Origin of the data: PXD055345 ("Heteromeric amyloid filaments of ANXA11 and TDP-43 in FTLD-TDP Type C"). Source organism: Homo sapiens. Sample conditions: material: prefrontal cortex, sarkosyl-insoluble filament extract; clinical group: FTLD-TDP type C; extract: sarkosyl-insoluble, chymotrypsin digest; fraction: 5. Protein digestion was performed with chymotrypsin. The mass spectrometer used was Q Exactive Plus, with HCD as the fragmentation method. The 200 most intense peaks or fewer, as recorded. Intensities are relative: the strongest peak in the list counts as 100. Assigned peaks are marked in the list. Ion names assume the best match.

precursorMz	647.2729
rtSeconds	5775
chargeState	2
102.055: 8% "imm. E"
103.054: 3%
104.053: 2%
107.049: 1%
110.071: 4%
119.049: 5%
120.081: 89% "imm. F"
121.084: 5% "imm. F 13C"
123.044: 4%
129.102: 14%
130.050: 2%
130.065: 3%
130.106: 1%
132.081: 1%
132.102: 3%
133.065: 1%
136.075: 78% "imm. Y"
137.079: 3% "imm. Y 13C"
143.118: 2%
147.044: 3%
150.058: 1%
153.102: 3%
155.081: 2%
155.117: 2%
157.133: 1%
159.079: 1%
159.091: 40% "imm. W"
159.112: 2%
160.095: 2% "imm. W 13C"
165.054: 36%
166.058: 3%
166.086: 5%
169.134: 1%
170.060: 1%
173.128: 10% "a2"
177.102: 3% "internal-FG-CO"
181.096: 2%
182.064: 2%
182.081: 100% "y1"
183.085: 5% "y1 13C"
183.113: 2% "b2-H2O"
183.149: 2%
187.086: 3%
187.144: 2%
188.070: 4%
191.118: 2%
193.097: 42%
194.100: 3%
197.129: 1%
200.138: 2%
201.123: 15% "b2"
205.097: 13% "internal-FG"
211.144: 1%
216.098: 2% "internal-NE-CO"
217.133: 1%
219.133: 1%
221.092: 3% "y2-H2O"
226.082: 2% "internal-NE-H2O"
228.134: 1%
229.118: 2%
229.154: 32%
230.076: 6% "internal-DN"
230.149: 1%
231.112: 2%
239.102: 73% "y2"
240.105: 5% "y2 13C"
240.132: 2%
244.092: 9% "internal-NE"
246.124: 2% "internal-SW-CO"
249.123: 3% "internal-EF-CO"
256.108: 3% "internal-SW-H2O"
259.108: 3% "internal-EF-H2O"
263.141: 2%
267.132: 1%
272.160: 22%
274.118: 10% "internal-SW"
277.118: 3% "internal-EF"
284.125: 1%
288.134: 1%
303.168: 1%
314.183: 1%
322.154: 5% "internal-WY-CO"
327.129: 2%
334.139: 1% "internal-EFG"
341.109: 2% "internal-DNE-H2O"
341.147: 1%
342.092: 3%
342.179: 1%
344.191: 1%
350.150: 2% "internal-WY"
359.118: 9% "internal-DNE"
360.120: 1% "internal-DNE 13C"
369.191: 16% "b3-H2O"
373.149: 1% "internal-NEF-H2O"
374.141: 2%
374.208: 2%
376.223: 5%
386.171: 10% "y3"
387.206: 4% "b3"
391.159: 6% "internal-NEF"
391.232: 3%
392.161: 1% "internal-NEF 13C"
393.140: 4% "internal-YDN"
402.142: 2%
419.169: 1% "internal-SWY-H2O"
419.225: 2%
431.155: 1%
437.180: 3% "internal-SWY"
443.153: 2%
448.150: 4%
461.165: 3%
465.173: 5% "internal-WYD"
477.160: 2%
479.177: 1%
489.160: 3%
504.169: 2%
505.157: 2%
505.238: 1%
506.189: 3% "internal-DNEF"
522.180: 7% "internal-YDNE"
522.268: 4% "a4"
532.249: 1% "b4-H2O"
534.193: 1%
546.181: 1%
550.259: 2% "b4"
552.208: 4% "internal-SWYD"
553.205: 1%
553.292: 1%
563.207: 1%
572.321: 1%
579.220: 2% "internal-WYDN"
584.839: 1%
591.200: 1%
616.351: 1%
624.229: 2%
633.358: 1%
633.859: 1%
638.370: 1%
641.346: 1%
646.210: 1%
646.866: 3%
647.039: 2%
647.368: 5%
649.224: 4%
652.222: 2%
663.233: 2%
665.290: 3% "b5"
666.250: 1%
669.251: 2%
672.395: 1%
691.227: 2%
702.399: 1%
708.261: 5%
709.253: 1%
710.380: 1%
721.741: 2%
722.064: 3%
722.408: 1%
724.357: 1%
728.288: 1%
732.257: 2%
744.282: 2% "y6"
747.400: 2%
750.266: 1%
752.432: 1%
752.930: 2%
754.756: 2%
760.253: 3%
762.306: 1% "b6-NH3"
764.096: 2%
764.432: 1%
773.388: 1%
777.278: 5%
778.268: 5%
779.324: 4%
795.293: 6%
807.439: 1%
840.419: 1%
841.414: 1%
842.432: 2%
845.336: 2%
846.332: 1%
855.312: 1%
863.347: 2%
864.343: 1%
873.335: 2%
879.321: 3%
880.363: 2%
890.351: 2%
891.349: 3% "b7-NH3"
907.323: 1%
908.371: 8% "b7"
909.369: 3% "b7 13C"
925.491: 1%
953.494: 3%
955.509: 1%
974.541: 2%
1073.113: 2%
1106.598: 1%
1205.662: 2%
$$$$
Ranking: {"ISWYDNEFGY": "secure"}
Mods: none
Elemental formula: C62H76N12O19
Theoretical neutral mass: 1292.5350 Da
Cleavages seen: 7 of 9
Species: Homo sapiens
Observed mass: 1292.531 Da
Stretches of unproven order: I1-S2, N6-E7